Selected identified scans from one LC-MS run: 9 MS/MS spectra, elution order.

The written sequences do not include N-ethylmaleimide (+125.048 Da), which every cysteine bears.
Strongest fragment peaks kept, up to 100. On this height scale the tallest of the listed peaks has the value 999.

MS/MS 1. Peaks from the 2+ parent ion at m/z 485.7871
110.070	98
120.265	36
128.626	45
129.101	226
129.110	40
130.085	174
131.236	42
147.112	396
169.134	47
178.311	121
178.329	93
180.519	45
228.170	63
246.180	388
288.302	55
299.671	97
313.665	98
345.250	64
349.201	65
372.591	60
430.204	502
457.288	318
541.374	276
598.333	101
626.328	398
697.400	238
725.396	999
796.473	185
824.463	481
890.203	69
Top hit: ASRDPVVVK
Confidence: 98%
Mass error: -1.1 ppm | Share of listed intensity explained: 79% | Bonds covered: 4 of 8
Fragment assignments:
mz,ion
129.101,y1-18
130.085,y1-17
147.112,y1
228.170,y2-18
246.180,y2
313.665,b6(2+)
345.250,y3
430.204,b4
541.374,y5
598.333,a6
626.328,b6
697.400,a7
725.396,b7
796.473,a8
824.463,b8

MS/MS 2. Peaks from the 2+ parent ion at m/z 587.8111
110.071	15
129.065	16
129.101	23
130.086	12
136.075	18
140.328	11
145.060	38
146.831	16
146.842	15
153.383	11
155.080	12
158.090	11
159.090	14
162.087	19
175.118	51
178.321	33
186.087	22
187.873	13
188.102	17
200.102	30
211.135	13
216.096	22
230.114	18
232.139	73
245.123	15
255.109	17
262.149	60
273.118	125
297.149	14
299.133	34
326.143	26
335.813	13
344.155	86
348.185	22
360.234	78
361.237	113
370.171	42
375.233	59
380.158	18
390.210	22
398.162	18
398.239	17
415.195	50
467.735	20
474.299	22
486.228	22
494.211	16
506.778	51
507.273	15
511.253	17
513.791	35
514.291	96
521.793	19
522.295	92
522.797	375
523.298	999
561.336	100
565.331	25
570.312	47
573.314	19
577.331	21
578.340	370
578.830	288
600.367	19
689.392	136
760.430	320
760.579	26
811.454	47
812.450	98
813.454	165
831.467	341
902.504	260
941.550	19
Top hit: SGQAAAQSVISR
Confidence: 99%
Mass error: -2.2 ppm | Share of listed intensity explained: 37% | Bonds covered: 10 of 11 | Source protein: Proteophosphoglycan ppg4 (FGENESH: predicted gene_12.115, A0A0K3CKA1) | Taxon: Rhodotorula toruloides
Fragment assignments:
mz,ion
145.060,b2
158.090,y1-17
175.118,y1
245.123,a3
255.109,b3-18
262.149,y2
273.118,b3
326.143,b4-18
344.155,b4
375.233,y3
398.162,b5-17
415.195,b5
474.299,y4
486.228,b6
506.778,y10-18(2+)
507.273,y10-17(2+)
561.336,y5
689.392,y6
760.430,y7
813.454,y8-18
831.467,y8
902.504,y9

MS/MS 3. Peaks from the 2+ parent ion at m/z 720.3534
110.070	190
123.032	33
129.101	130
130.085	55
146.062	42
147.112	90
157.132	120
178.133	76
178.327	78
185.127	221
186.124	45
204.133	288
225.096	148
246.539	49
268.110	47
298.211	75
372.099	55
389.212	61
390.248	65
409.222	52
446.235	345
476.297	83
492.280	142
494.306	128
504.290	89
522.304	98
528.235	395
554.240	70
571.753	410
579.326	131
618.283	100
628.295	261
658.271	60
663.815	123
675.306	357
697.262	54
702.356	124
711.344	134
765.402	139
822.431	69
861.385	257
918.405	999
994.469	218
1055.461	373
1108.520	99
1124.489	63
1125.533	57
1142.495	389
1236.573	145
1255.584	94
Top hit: LAISHGWGGDGGQGK
Confidence: 99%
Mass error: -2.1 ppm | Share of listed intensity explained: 88% | Bonds covered: 13 of 14
Fragment assignments:
mz,ion
110.070,H immonium
129.101,y1-18
130.085,y1-17
147.112,y1
157.132,a2
185.127,b2
186.124,y2-18
204.133,y2
225.096,internal SH
298.211,b3
389.212,y4
409.222,internal AISH
446.235,y5
494.306,a5
504.290,b5-18
522.304,b5
528.235,y11(2+)
571.753,y12(2+)
579.326,b6
618.283,y7
628.295,y13(2+)
658.271,y8-17
663.815,y14(2+)
675.306,y8
711.344,p-18(2+)
765.402,b7
822.431,b8
861.385,y9
918.405,y10
994.469,b10
1055.461,y11
1108.520,b12
1124.489,y12-18
1142.495,y12
1236.573,b13
1255.584,y13

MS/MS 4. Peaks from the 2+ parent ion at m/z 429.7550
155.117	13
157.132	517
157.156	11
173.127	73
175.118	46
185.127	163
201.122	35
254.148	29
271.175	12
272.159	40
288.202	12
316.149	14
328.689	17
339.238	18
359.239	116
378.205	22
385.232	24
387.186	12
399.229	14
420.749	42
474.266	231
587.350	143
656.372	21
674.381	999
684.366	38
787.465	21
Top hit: ALSLDALR
Confidence: 99%
Mass error: -1.9 ppm | Share of listed intensity explained: 96% | Bonds covered: 7 of 7
Fragment assignments:
mz,ion
157.132,a2
173.127,internal LS-28
175.118,y1
185.127,b2
201.122,internal LS
254.148,b3-18
271.175,y2-17
272.159,b3
288.202,y2
316.149,internal SLD
328.689,y6-18(2+)
359.239,y3
385.232,y7-18(2+)
387.186,internal SLDA
420.749,p-18(2+)
474.266,y4
587.350,y5
656.372,y6-18
674.381,y6
787.465,y7

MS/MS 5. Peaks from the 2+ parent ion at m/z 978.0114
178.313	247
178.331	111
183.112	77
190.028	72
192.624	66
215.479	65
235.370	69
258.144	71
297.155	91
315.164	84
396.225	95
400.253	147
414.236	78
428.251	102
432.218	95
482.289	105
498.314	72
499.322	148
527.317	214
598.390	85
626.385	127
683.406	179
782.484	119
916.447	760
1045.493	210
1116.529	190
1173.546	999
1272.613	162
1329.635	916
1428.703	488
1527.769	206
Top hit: GLSGIVVGVGAEPATGGTGGGNK
Confidence: 99%
Mass error: -1.9 ppm | Share of listed intensity explained: 82% | Bonds covered: 11 of 22
Fragment assignments:
mz,ion
258.144,b3
297.155,b4-18
315.164,b4
400.253,a5
428.251,b5
432.218,y5
499.322,a6
527.317,b6
598.390,a7
626.385,b7
683.406,b8
916.447,y11
1045.493,y12
1116.529,y13
1173.546,y14
1272.613,y15
1329.635,y16
1428.703,y17
1527.769,y18

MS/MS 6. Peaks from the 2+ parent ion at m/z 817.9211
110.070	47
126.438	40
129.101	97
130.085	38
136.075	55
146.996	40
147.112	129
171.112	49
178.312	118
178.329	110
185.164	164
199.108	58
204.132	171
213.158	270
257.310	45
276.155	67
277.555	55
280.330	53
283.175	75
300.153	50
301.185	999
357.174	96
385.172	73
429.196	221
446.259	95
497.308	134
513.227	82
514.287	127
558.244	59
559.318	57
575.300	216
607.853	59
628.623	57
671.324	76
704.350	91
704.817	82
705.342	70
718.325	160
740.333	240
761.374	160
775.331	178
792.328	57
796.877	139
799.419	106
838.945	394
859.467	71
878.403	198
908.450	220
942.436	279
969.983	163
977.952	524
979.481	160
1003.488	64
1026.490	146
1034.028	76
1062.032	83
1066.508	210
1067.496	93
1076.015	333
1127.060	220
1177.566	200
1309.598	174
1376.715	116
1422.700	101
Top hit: IVLDQSAFSDNANLK
Confidence: 99%
Mass error: -2.1 ppm | Share of listed intensity explained: 23% | Bonds covered: 8 of 14
Fragment assignments:
mz,ion
129.101,y1-18
130.085,y1-17
147.112,y1
185.164,a2
213.158,b2
357.174,internal LDQ
559.318,y5
761.374,y7
908.450,y8
979.481,y9
1066.508,y10
1177.566,y11-17
1309.598,y12
1422.700,y13

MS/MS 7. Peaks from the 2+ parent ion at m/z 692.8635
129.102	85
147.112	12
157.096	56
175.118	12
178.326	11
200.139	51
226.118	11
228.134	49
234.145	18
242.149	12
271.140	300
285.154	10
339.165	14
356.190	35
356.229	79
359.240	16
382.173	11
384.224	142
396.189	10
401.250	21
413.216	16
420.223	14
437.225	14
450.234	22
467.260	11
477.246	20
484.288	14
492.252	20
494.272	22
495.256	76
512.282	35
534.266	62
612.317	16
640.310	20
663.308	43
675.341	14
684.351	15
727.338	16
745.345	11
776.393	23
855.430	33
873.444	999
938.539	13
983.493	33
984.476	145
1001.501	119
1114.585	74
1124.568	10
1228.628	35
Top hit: GVNLQPLEGGWSK
Confidence: 99%
Mass error: -1.6 ppm | Share of listed intensity explained: 92% | Bonds covered: 11 of 12
Fragment assignments:
mz,ion
129.102,a2
147.112,y1
157.096,b2
200.139,internal NL-28
226.118,internal QP
228.134,internal NL
234.145,y2
242.149,internal LQ
271.140,b3
356.190,internal NLQ
356.229,a4
384.224,b4
420.223,y3
437.225,y8(2+)
477.246,y4
484.288,a5
492.252,y9-18(2+)
494.272,b5-18
495.256,b5-17
512.282,b5
534.266,y5
640.310,internal PLEGGW
663.308,y6
684.351,p-17(2+)
776.393,y7
855.430,y8-18
873.444,y8
983.493,y9-18
984.476,y9-17
1001.501,y9
1114.585,y10
1228.628,y11

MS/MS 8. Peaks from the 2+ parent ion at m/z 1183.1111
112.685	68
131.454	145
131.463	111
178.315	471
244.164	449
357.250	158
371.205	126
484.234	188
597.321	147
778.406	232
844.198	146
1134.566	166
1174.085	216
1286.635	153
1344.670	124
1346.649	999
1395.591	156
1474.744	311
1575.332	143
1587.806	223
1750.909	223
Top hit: GTEITLYLKPDAADEYLDLPK
Confidence: 90%
Mass error: -1.0 ppm | Share of listed intensity explained: 67% | Bonds covered: 7 of 20
Fragment assignments:
mz,ion
244.164,y2
357.250,y3
484.234,b5-18
597.321,b6-18
778.406,b7
1134.566,y10
1174.085,p-18(2+)
1346.649,y12
1474.744,y13
1587.806,y14
1750.909,y15

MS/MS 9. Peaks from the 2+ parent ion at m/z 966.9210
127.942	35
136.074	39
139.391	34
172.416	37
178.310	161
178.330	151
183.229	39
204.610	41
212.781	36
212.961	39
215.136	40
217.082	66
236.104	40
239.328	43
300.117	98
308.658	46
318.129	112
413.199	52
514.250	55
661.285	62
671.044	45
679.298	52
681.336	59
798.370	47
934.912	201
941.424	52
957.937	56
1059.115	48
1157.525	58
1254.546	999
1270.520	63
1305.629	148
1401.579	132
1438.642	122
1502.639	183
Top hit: TDTITM[+15.9949]PTDEMFDLMR
Confidence: 90%
Mass error: -2.1 ppm | Share of listed intensity explained: 55% | Bonds covered: 7 of 15 | Source protein: FGENESH: predicted gene_8.424 protein (FGENESH: predicted gene_8.424, A0A0K3CIB7) | Taxon: Rhodotorula toruloides
Fragment assignments:
mz,ion
217.082,b2
300.117,b3-18
318.129,b3
413.199,b4-18
514.250,b5-18
661.285,b6-18
679.298,b6
681.336,y5
941.424,y7
1254.546,y10
1401.579,y11
1502.639,y12

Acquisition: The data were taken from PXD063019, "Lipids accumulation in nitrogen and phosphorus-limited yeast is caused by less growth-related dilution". Species listed for the study: Yarrowia lipolytica and Rhodotorula toruloides. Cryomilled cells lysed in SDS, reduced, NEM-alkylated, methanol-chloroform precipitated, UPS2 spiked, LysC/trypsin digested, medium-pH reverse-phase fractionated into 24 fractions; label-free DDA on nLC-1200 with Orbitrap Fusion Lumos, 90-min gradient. Sample details: strain: IFO0880; material: cells; method: label-free data-dependent acquisition, Orbitrap Fusion Lumos. Enzymatic digestion was performed using trypsin. Peptides were fragmented with HCD.